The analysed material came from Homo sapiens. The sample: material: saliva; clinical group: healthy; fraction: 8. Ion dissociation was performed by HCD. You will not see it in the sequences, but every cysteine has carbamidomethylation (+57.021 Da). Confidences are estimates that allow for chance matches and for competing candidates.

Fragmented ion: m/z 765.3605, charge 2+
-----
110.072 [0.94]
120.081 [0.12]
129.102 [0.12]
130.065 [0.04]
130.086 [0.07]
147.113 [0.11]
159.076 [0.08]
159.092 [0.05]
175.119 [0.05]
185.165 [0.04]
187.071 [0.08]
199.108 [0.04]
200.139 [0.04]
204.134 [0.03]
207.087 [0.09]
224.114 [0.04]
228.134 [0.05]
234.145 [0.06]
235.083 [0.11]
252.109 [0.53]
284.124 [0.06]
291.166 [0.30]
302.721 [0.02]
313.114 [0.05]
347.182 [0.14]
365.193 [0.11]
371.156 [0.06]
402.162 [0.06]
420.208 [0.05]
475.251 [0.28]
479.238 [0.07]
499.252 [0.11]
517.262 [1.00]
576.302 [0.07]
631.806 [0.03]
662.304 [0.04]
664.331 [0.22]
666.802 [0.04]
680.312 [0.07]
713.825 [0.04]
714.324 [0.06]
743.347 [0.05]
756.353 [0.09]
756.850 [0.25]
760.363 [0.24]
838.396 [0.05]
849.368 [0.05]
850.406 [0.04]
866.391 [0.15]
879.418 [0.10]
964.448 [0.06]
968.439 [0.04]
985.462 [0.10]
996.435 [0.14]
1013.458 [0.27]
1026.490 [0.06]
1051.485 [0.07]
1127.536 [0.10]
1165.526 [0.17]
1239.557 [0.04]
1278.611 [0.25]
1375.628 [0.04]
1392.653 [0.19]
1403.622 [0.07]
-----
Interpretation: HNLNSNWFPEGSK - firm
Modified residues: none
Theoretical neutral mass: 1528.7059 Da
Precursor mass error: +0.4 ppm
Backbone bonds with an ion: 12 of 12
Matched peaks: 110.072: imm H | 120.081: imm F | 129.102: y1-H2O | 130.086: y1-NH3 | 147.113: y1 | 159.076: int. EG-CO | 159.092: imm W | 187.071: int. EG | 200.139: int. NL-CO | 224.114: a2 | 228.134: int. NL | 234.145: y2 | 235.083: b2-NH3 | 252.109: b2 | 284.124: int. PEG | 291.166: y3 | 347.182: b3-H2O | 365.193: b3 | 371.156: int. PEGS | 420.208: y4 | 479.238: b4 | 499.252: y5-H2O | 517.262: y5 | 662.304: b6-H2O | 664.331: y6 | 680.312: b6 | 756.353: precursor-H2O++ | 756.850: precursor-NH3++ | 838.396: a7 | 849.368: b7-NH3 | 850.406: y7 | 866.391: b7 | 964.448: y8 | 985.462: a8 | 996.435: b8-NH3 | 1013.458: b8 | 1051.485: y9 | 1165.526: y10 | 1239.557: b10 | 1278.611: y11 | 1375.628: y12-NH3 | 1392.653: y12